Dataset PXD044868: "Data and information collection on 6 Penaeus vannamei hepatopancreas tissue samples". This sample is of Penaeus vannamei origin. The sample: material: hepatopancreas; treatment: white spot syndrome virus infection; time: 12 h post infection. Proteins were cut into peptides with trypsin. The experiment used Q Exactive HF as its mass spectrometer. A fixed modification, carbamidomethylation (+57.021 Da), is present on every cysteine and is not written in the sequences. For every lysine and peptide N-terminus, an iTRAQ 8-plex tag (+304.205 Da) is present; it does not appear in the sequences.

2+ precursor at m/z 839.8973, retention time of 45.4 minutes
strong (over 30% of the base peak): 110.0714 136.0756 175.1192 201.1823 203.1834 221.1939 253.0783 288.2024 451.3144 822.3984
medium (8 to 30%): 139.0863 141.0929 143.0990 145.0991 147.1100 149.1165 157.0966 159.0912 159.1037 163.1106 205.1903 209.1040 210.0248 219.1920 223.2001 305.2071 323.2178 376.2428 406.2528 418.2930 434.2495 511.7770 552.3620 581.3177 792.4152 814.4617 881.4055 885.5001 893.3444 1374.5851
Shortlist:
#1 TYNDAMMLMER - 90%
Formula: C63[13C]7H115N18[15N]O22S3; Theoretical neutral mass: 1677.7831 Da; Precursor error: -1.8 ppm; Cleavages seen: 3 of 10; Protein's organism: Penaeus vannamei; Neutral mass: 1677.780 Da; Order taken from the database: Y2-D4, A5-E10
Ion assignments:
imm. Y 136.0756
y1 175.1192
b1 406.2528
y7 881.4055